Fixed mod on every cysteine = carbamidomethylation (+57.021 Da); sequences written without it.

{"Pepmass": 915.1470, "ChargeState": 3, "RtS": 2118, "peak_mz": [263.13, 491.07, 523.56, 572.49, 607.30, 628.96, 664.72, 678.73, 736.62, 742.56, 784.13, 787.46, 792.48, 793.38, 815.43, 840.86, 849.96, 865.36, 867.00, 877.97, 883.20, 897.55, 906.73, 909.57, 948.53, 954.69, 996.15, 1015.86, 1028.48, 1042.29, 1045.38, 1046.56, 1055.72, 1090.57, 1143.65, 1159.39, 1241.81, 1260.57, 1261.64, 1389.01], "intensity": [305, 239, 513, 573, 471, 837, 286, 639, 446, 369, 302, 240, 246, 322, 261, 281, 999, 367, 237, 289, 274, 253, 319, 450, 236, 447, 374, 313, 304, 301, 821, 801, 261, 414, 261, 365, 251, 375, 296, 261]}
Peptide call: DGKKGGTLEEQIVQTNPVLEAFGNAK
Chance of being right: 0.90
Lower-ranked matches: -
Elemental formula: C119H195N33O41; Error: +0.1 ppm; Backbone bonds with an ion: 10 of 25; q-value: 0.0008; Source protein: Myosin-3 (myo-3, P12844); Position in protein: 212-237; Protein's organism: Caenorhabditis elegans
Identified fragments: 572.49: b11++, 607.30: y6+, 628.96: b12++, 678.73: b13++, 742.56: b14++, 793.38: b15++, 815.43: y23+++, 840.86: b16-H2O++, 849.96: b16++, 865.36: y16++, 948.53: y9+, 1045.38: y10+, 1143.65: b11+, 1159.39: y11+, 1260.57: y12+, 1261.64: y12+ isotope

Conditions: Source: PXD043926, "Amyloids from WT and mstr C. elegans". Taxon: Caenorhabditis elegans. Digestion was done with trypsin. Instrument: Orbitrap Fusion Lumos; fragmentation: HCD. Expect fragment mass errors of up to 0.5 m/z.